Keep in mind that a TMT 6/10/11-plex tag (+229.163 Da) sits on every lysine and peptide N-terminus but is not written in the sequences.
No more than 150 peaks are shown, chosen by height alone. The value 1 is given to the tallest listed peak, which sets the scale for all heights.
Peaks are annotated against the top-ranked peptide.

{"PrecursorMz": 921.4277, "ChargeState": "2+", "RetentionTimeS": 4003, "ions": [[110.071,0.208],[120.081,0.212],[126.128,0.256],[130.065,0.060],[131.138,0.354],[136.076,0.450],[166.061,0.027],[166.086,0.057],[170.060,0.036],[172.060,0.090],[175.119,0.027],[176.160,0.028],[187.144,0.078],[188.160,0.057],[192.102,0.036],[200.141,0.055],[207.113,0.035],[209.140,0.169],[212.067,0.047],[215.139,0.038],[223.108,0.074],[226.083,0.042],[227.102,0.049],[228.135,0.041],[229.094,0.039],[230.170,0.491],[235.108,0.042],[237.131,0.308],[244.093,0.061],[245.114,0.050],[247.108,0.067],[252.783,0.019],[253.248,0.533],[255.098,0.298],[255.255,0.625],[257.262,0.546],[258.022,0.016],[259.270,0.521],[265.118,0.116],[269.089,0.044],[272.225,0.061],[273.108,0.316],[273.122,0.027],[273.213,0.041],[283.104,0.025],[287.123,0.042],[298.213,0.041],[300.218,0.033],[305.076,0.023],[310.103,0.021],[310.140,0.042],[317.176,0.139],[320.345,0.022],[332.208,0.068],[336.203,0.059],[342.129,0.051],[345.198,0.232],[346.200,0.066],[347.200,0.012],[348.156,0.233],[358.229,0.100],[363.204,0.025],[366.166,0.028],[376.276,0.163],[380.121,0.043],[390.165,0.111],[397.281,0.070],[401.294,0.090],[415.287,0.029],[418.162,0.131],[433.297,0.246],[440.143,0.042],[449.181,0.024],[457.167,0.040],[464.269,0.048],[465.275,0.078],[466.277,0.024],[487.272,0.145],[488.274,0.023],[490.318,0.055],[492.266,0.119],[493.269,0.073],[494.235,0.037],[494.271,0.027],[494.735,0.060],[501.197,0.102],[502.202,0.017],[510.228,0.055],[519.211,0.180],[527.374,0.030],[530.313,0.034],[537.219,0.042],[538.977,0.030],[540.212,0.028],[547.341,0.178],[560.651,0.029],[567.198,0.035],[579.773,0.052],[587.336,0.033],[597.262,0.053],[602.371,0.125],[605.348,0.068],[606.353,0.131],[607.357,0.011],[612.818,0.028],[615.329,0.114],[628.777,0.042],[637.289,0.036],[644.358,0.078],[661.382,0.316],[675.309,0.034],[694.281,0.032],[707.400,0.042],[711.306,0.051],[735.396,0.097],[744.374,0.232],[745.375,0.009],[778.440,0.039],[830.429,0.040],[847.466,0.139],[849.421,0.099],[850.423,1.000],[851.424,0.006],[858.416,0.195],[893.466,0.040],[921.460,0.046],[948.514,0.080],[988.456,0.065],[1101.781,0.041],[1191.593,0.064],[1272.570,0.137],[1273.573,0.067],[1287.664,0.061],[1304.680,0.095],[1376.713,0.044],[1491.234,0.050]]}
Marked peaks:
y1	166.086
y2	223.108
y3	310.140
b1	358.229
b2	487.272
b3	615.329
b4	744.374
b5	858.416
b9	1272.570
a3	587.336
immonium F	120.081
whole tag	230.170
reporter	126.128
reporter	131.138
b2+i	488.274
b4+i	745.375
b9+i	1273.573
Shortlist:
1) QEQENEGNNIFSGF (0.85)
2) something unlisted (0.15)
Modifications: only the fixed ones | Calculated monoisotopic mass: 1840.8431 Da | Precursor error: -1.2 ppm | Intensity explained: 18% | Bond coverage: 9 of 13 | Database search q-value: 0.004

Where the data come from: Species sampled: Lathyrus oleraceus subsp. oleraceus. The sample: material: seed protein isolate. The peptides come from proteins digested with trypsin. Analysis was carried out on Q Exactive.